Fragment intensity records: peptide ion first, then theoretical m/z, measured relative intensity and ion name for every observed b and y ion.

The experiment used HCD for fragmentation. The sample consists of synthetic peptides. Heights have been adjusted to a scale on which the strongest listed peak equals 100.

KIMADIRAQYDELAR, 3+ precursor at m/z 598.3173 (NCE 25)
mz[175.119]=4 = y1
mz[242.186]=7 = b2
mz[359.240]=1 = y3
mz[373.227]=2 = b3
mz[488.283]=5 = y4
mz[559.291]=21 = b5
mz[561.289]=2 = y9^2
mz[617.831]=83 = y10^2
mz[653.335]=3 = b11^2
mz[675.344]=5 = y11^2
mz[710.863]=16 = y12^2
mz[776.383]=100 = y13^2
mz[809.917]=1 = b14^2
mz[832.925]=58 = y14^2

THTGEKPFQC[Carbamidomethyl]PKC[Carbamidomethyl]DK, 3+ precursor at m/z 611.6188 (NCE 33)
mz[147.113]=12 = y1
mz[239.114]=100 = b2
mz[262.140]=9 = y2
mz[340.162]=12 = b3
mz[422.170]=12 = y3
mz[468.207]=8 = y7^2
mz[526.226]=8 = b5
mz[590.268]=16 = y9^2
mz[647.318]=19 = y5
mz[654.321]=17 = b6
mz[747.347]=35 = y12^2
mz[797.871]=63 = y13^2
mz[807.349]=17 = y6
mz[935.407]=7 = y7
mz[1179.529]=44 = y9

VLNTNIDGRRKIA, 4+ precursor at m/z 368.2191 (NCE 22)
mz[213.160]=26 = b2
mz[234.157]=12 = y6^3
mz[310.194]=7 = y8^3
mz[327.203]=9 = b3
mz[348.209]=2 = y9^3
mz[350.732]=70 = y6^2
mz[381.891]=7 = y10^3
mz[408.246]=100 = y7^2
mz[419.906]=23 = y11^3
mz[428.250]=10 = b4
mz[457.600]=33 = y12^3
mz[464.788]=87 = y8^2
mz[521.809]=61 = y9^2
mz[542.293]=8 = b5
mz[572.333]=84 = y10^2
mz[629.355]=55 = y11^2

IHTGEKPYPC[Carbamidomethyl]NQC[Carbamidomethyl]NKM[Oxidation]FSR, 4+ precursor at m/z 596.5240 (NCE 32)
mz[175.119]=8 = y1
mz[251.150]=100 = b2
mz[262.151]=6 = y2
mz[352.198]=9 = b3
mz[399.700]=3 = y6^2
mz[409.219]=20 = y3
mz[463.740]=7 = b8^2
mz[486.541]=5 = y11^3
mz[538.262]=7 = b5
mz[543.745]=5 = y8^2
mz[556.255]=20 = y4
mz[573.246]=5 = y13^3
mz[592.282]=22 = b10^2
mz[600.766]=5 = y9^2
mz[615.945]=3 = y14^3
mz[649.303]=7 = b11^2
mz[666.357]=5 = b6
mz[677.966]=6 = y16^3
mz[680.781]=12 = y10^2
mz[711.649]=29 = y17^3
mz[729.308]=84 = y11^2
mz[798.393]=6 = y6
mz[810.839]=11 = y12^2
mz[859.366]=29 = y13^2
mz[923.413]=3 = y14^2
mz[926.473]=3 = b8
mz[958.423]=7 = y7
mz[1457.608]=2 = y11

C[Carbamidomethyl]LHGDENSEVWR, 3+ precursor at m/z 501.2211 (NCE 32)
mz[175.119]=30 = y1
mz[230.637]=6 = y3^2
mz[274.122]=2 = b2
mz[292.118]=8 = b5^2
mz[338.674]=2 = y5^2
mz[356.640]=5 = b6^2
mz[361.198]=75 = y2
mz[411.181]=17 = b3
mz[413.661]=7 = b7^2
mz[457.177]=6 = b8^2
mz[460.267]=100 = y3
mz[468.202]=3 = b4
mz[583.229]=18 = b5
mz[589.309]=39 = y4
mz[676.341]=29 = y5
mz[712.272]=25 = b6
mz[790.384]=3 = y6
mz[826.315]=16 = b7
mz[913.347]=7 = b8
mz[1042.389]=3 = b9

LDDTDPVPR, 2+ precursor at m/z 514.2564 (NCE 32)
mz[175.119]=17 = y1
mz[229.118]=22 = b2
mz[272.172]=79 = y2
mz[344.145]=9 = b3
mz[371.240]=2 = y3
mz[445.193]=3 = b4
mz[468.293]=100 = y4
mz[560.220]=3 = b5
mz[583.320]=12 = y5
mz[684.367]=11 = y6
mz[799.394]=31 = y7
mz[914.421]=26 = y8

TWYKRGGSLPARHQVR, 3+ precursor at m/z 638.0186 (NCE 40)
mz[175.119]=100 = y1
mz[270.156]=9 = y4^2
mz[274.187]=11 = y2
mz[288.134]=59 = b2
mz[402.246]=15 = y3
mz[432.252]=8 = y7^2
mz[488.794]=3 = y8^2
mz[539.305]=53 = y4
mz[560.820]=5 = y10^2
mz[589.331]=51 = y11^2
mz[687.375]=15 = b12^2
mz[735.394]=9 = b5
mz[755.905]=9 = b13^2
mz[819.934]=16 = b14^2
mz[869.468]=8 = b15^2
mz[936.469]=7 = b8
mz[1049.553]=11 = b9